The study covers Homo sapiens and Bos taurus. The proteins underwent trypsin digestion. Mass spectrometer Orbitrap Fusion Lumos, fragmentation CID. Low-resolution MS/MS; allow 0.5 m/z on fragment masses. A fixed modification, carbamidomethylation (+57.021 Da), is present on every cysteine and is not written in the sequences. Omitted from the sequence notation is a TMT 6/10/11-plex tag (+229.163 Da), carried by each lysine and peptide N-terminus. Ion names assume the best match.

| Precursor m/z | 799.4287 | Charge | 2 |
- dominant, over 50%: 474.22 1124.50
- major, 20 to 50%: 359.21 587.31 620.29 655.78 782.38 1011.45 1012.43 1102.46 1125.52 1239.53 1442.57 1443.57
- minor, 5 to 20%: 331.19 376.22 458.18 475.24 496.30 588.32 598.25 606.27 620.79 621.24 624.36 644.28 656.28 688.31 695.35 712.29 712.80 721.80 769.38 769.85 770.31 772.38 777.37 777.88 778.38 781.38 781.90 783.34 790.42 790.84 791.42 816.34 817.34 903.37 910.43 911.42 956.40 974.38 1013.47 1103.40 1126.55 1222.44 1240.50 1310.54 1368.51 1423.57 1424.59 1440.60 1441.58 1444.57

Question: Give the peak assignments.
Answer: 496.30 y4; 624.36 y5; 695.35 y6; 782.38 y7; 910.43 y8; 1011.45 y9; 1124.50 y10; 474.22 b2; 587.31 b3; 688.31 b4; 816.34 b5; 903.37 b6; 974.38 b7; 1102.46 b8; 1310.54 b10; 655.78 b10++; 1423.57 b11; 712.29 b11++; 606.27 y5-H2O; 956.40 b7-H2O; 331.19 a1; 359.21 y3 or b1; 620.29 y11++ or b9++; 1239.53 y11 or b9; 790.42 p-H2O++; 475.24 b2 iso1; 588.32 b3 iso1; 783.34 y7 iso1; 817.34 b5 iso1; 911.42 y8 iso1; 1012.43 y9 iso1; 1103.40 b8 iso1; 1125.52 y10 iso1; 1424.59 b11 iso1

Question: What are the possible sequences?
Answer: EDITQSAQHALR 99%

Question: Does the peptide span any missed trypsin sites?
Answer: Missed sites: 0.

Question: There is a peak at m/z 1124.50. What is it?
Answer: m/z 1124.50 is labelled y10, which refers to the last 10 residues (ITQSAQHALR), charge 1+.